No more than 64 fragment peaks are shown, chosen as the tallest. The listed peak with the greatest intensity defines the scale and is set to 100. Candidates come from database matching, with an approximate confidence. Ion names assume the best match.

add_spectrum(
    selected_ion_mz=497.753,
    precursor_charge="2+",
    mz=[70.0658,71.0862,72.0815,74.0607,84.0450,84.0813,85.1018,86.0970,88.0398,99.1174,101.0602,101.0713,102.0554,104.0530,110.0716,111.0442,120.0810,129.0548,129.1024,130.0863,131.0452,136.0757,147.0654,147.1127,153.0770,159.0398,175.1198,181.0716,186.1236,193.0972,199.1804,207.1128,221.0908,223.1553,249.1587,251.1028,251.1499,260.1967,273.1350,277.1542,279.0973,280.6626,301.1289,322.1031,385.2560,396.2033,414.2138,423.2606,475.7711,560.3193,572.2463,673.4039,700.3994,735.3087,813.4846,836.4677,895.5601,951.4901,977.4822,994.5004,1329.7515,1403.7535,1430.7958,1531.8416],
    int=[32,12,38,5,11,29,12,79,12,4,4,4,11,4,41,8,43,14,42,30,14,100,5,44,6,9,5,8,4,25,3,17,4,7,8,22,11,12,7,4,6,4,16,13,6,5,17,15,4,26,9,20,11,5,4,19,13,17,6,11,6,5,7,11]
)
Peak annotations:
y1: 147.1127
y2: 260.1967
y3: 423.2606
y4: 560.3193
y4^2: 280.6626
y5: 673.4039
y6: 836.4677
b1: 159.0398
b2: 322.1031
b4: 572.2463
b5: 735.3087
y1-18: 129.1024
y1-17: 130.0863
a1: 131.0452
precursor: 994.5004
internal-LH-28: 223.1553
internal-YL-28: 249.1587
internal-LH: 251.1499
internal-HY-28: 273.1350
internal-YL: 277.1542
internal-HY: 301.1289
internal-YLH: 414.2138
immonium K-17: 84.0813
immonium L/I: 86.0970
immonium D: 88.0398
immonium H: 110.0716
immonium Y: 136.0757
Candidate: [Carbamyl]-DYLHYIK, probability 85%; anything else, probability 15%
Mods: carbamylation on the N-terminus | Chemical formula: C47H67N11O13 | Calculated mass: 993.4920 Da | Matched intensity: 60% | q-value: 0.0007 | Observed mass: 993.491 Da | Order not shown by the fragments: none

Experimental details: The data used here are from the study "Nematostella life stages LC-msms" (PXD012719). Sample source (organism): Nematostella vectensis. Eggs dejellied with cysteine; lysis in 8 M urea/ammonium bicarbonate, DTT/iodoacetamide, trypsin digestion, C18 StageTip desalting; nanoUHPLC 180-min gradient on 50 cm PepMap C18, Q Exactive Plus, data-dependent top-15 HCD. Proteolysis: trypsin. Fragments with a clear isotope pattern were recalculated as singly charged ions.